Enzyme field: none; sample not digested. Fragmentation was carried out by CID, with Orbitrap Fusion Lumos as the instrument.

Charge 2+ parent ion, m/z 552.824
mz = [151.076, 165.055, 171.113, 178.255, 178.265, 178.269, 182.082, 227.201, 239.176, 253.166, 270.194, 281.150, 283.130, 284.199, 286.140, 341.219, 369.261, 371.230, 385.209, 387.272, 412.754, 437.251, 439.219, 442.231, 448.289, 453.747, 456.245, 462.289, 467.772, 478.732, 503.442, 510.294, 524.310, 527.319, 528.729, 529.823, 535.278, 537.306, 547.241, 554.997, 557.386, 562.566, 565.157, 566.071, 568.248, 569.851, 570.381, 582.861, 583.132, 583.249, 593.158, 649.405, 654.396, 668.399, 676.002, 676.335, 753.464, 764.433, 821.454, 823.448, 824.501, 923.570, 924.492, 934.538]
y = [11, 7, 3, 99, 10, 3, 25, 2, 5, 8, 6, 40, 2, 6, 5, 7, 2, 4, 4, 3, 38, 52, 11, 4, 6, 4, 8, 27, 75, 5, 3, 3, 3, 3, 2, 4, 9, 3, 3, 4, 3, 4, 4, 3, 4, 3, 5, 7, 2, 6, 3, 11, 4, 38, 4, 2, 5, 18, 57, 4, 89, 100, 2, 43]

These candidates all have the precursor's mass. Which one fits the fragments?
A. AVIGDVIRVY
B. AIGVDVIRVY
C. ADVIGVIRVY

Pick A, AVIGDVIRVY. In terms of matched b and y ions, the counts are 17 for A, 12 for B and 11 for C.

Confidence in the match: confident
Peak labels:
m/z 171.113: b2
m/z 182.082: y1
m/z 270.194: int IR
m/z 281.150: y2
m/z 284.199: b3
m/z 286.140: int IGD
m/z 341.219: b4
m/z 369.261: int VIR
m/z 385.209: int VIGD
m/z 412.754: b8²⁺
m/z 437.251: y3
m/z 456.245: b5
m/z 462.289: b9²⁺
m/z 467.772: y8²⁺
m/z 537.306: b6-H2O
m/z 649.405: y5
m/z 668.399: b7
m/z 764.433: y6
m/z 821.454: y7
m/z 824.501: b8
m/z 923.570: b9
m/z 934.538: y8